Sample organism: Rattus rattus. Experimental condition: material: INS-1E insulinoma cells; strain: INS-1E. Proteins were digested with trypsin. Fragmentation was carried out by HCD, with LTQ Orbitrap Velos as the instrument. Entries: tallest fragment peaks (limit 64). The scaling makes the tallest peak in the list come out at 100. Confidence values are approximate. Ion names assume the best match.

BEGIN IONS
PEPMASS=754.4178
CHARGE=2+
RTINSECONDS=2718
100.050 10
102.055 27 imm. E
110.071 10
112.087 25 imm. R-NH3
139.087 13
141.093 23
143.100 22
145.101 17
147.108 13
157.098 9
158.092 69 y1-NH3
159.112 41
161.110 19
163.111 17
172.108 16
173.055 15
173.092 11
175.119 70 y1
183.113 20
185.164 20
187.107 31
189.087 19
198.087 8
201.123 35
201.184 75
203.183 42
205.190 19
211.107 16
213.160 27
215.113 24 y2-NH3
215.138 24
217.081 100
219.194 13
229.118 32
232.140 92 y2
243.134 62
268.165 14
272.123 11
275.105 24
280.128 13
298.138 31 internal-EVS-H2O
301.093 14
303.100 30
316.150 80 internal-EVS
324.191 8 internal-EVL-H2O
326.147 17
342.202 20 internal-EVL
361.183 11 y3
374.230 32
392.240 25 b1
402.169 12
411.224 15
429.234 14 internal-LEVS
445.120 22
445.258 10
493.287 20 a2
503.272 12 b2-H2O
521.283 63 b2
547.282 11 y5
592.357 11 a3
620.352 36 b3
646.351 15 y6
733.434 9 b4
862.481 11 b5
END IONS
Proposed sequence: (itraq8)-SEVLEVSVEGR
Confidence: firm
Elemental formula: C57[13C]7H110N17[15N]O23 | Explained intensity: 41% | Bond coverage: 9 of 10 | Stretches of unproven order: S7-V8